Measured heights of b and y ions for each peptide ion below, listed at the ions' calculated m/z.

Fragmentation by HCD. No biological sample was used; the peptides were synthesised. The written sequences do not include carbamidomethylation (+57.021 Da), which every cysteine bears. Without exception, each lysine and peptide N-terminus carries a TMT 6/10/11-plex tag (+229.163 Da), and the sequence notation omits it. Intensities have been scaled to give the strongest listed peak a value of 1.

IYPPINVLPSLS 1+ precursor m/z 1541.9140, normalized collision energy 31
343.254, 0.350 (b1)
403.219, 0.070 (y4)
506.318, 1.000 (b2)
516.303, 0.040 (y5)
603.370, 0.220 (b3)
700.423, 0.020 (b4)
813.507, 0.280 (b5)
927.550, 0.810 (b6)
1026.619, 0.930 (b7)
1036.604, 0.660 (y10)
1139.703, 0.960 (b8)
1199.667, 0.050 (y11)
1236.755, 0.020 (b9)
1323.787, 0.050 (b10)
1436.871, 0.070 (b11)

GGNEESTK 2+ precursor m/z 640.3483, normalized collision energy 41
287.192, 0.160 (b1)
344.213, 0.130 (b2)
376.276, 0.820 (y1)
458.256, 0.210 (b3)
477.323, 0.400 (y2)
564.355, 0.860 (y3)
587.299, 0.580 (b4)
693.398, 0.230 (y4)
716.341, 1.000 (b5)
803.373, 0.450 (b6)
822.441, 0.130 (y5)
904.421, 0.140 (b7)

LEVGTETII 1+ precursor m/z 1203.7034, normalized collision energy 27
343.254, 0.150 (b1)
472.297, 0.410 (b2)
571.365, 0.520 (b3)
628.387, 0.160 (b4)
729.434, 0.210 (b5)
732.414, 0.020 (y7)
858.477, 0.620 (b6)
861.456, 0.020 (y8)
959.525, 0.710 (b7)
1072.609, 1.000 (b8)

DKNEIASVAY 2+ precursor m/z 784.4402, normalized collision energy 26
182.081, 0.020 (y1)
253.118, 0.040 (y2)
345.197, 0.040 (b1)
529.816, 0.120 (b5 2+)
565.335, 0.230 (b6 2+)
608.851, 0.570 (b7 2+)
658.385, 0.810 (b8 2+)
693.903, 1.000 (b9 2+)
945.541, 0.020 (b4)
1058.625, 0.030 (b5)
1129.662, 0.030 (b6)
1216.694, 0.020 (b7)
1223.683, 0.020 (y9)
1315.762, 0.010 (b8)

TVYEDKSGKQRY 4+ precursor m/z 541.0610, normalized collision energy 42
182.081, 0.140 (y1)
331.218, 0.558 (b1)
338.182, 0.070 (y2)
430.286, 1.000 (b2)
440.764, 0.070 (y5 2+)
442.275, 0.744 (y7 3+)
466.241, 0.070 (y3)
480.617, 0.140 (y8 3+)
484.280, 0.070 (y6 2+)
523.631, 0.093 (y9 3+)
566.001, 0.209 (b9 3+)
577.986, 0.116 (y10 3+)
593.350, 0.488 (b3)
597.842, 0.233 (b6 2+)
608.687, 0.465 (b10 3+)
611.009, 0.163 (y11 3+)
641.358, 0.093 (b7 2+)
662.909, 0.116 (y7 2+)
720.422, 0.070 (y8 2+)
722.392, 0.302 (b4)
784.943, 0.209 (y9 2+)
837.419, 0.954 (b5)
866.475, 0.186 (y10 2+)
916.009, 0.279 (y11 2+)
967.552, 0.047 (y6)

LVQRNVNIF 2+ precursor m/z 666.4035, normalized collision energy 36
166.086, 0.060 (y1)
279.170, 0.050 (y2)
343.254, 0.270 (b1)
363.745, 0.130 (b4 2+)
420.766, 0.160 (b5 2+)
442.323, 0.230 (b2)
470.301, 0.100 (b6 2+)
495.280, 0.030 (y8 2+)
527.322, 1.000 (b7 2+)
570.381, 0.400 (b3)
583.864, 0.220 (b8 2+)
726.482, 0.030 (b4)
762.426, 0.040 (y6)
840.525, 0.030 (b5)
890.484, 0.110 (y7)
939.594, 0.070 (b6)
989.553, 0.290 (y8)
1053.637, 0.160 (b7)

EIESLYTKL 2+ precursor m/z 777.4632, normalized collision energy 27
359.213, 0.300 (b1)
472.297, 0.180 (b2)
489.360, 0.080 (y2)
590.407, 0.100 (y3)
601.339, 0.220 (b3)
688.371, 0.080 (b4)
711.916, 1.000 (b8 2+)
753.471, 0.170 (y4)
801.456, 0.140 (b5)
866.555, 0.060 (y5)
953.587, 0.140 (y6)
964.519, 0.080 (b6)
1065.567, 0.040 (b7)
1082.630, 0.110 (y7)
1195.714, 0.080 (y8)